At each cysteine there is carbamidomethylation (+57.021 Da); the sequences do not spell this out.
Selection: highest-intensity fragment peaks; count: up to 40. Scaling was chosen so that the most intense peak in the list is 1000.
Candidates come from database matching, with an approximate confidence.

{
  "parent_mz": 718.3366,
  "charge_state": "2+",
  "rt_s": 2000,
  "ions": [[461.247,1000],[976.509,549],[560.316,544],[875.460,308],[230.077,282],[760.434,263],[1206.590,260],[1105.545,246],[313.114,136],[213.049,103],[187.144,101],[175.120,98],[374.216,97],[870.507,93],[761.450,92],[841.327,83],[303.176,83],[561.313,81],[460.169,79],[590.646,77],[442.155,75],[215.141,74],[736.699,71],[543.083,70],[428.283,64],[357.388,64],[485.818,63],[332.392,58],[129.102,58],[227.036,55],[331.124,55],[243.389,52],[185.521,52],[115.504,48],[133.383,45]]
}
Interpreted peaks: 175.12: y1 | 213.05: b2-NH3 | 230.08: b2 | 303.18: y2 | 313.11: b3-H2O | 331.12: b3 | 374.22: y3 | 442.16: b4-H2O | 460.17: b4 | 461.25: y4 | 560.32: y5 | 760.43: y7 | 875.46: y8 | 976.51: y9 | 1105.55: y10 | 1206.59: y11
Rank 1: NDTETDSLVSAQR [very high]
PTMs: none
Elemental formula: C56H94N18O26
Calculated mass: 1434.6587 Da
Matched intensity: 76%
Protein match: Segment polarity protein dishevelled homolog DVL-3 (DVL3, Q92997)
Residues: 131-143
Taxon: Homo sapiens
Measured neutral mass: 1434.659 Da
Residues the ladder does not order: N1-D2, S7-L8

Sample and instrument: Origin (species): Homo sapiens. Fragmentation: HCD.